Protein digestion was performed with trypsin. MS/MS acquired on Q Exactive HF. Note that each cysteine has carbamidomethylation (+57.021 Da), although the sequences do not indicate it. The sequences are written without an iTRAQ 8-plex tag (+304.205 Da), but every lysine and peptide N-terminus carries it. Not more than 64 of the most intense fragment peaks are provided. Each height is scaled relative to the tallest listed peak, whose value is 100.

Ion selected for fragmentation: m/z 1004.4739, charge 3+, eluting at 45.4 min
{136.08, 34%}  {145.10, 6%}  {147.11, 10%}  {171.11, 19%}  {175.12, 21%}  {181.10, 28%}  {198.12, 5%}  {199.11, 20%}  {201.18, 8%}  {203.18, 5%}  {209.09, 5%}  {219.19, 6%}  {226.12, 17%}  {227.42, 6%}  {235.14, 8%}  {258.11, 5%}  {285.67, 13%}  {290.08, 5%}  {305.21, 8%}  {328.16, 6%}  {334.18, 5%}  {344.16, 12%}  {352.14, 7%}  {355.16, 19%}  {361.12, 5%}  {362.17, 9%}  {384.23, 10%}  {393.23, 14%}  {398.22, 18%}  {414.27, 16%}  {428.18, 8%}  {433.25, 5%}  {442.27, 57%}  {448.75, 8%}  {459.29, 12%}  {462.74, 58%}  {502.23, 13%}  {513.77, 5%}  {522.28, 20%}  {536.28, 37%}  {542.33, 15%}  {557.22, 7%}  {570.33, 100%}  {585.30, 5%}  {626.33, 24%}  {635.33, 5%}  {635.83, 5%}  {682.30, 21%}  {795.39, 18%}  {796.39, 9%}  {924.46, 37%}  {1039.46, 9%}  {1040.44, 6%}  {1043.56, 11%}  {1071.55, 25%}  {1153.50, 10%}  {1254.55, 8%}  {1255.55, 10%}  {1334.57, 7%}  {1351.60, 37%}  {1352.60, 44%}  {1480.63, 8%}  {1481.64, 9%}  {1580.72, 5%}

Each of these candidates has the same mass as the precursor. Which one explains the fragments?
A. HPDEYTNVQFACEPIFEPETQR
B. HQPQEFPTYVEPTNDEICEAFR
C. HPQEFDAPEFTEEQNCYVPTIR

B: HQPQEFPTYVEPTNDEICEAFR. For the b and y ions, the match counts are 2 for A, 18 for B and 2 for C.

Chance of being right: 99%
Explained peaks: Y immonium = 136.08 | internal PT-CO = 171.11 | y1 = 175.12 | internal PT-H2O = 181.10 | internal QP-CO = 198.12 | internal PT = 199.11 | internal QP = 226.12 | internal QE = 258.11 | b2^2 = 285.67 | internal CE = 290.08 | tag ion = 305.21 | internal PTY-H2O = 344.16 | internal PQE = 355.16 | internal CEA = 361.12 | internal PTY = 362.17 | y3 = 393.23 | b4^2 = 398.22 | a1 = 414.27 | internal PTND = 428.18 | b1 = 442.27 | b5^2 = 462.74 | internal PQEF = 502.23 | y4 = 522.28 | b6^2 = 536.28 | a2 = 542.33 | internal PTNDE = 557.22 | b2 = 570.33 | b8-H2O^2 = 626.33 | b8^2 = 635.33 | b8^2 isotope = 635.83 | y5 = 682.30 | y6 = 795.39 | y8 = 1039.46 | a6 = 1043.56 | b6 = 1071.55 | y9 = 1153.50 | y10 = 1254.55 | y10 isotope = 1255.55 | y11-NH3 = 1334.57 | y11 = 1351.60 | y11 isotope = 1352.60 | y12 = 1480.63 | y12 isotope = 1481.64